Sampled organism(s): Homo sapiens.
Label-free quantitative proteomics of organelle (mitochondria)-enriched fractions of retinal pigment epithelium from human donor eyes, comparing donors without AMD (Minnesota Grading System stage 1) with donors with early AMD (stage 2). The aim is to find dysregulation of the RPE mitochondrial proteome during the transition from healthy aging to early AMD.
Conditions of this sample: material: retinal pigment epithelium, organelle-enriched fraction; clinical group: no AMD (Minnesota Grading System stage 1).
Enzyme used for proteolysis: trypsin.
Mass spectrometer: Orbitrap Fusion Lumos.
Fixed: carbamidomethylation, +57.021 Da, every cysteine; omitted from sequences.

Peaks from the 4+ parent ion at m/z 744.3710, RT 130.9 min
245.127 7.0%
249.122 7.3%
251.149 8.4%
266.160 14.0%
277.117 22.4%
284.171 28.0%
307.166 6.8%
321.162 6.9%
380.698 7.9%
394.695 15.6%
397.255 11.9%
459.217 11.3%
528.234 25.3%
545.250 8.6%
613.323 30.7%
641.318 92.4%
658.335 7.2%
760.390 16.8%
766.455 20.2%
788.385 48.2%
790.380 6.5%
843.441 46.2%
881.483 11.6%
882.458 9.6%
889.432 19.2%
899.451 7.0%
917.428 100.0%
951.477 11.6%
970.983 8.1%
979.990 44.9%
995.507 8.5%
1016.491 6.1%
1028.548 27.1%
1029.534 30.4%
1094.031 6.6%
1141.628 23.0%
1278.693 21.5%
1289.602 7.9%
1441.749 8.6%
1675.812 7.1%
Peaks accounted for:
int. PF 245.127
int. FE-28 249.122
int. HL 251.149
y2-18 266.160
int. FE 277.117
y2 284.171
b6^2+ 321.162
b7^2+ 394.695
y3 397.255
b8^2+ 459.217
b5 528.234
int. PFYH 545.250
a6 613.323
b6 641.318
int. PFYHL 658.335
a7 760.390
y7 766.455
b7 788.385
y14^2+ 843.441
y8 881.483
a8 889.432
y15-17^2+ 899.451
b8 917.428
y16^2+ 951.477
y17-18^2+ 970.983
y17^2+ 979.990
b9 1016.491
y9 1028.548
y10 1141.628
y11 1278.693
b12 1289.602
y12 1441.749
First choice: RCGPGLFEVGSEPFYHLFDGQALLHK
Confidence: 99%
Calculated monoisotopic mass: 2973.4596 Da
Precursor mass error: -1.6 ppm
Cleavages seen: 15 of 25
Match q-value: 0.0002
Source protein: Retinoid isomerohydrolase (RPE65, Q16518)
Residues: 44-69
Species: Homo sapiens
Order not fixed by the main ion series: R1-G5, S11-E12, P13-F14, G20-L23, H25-K26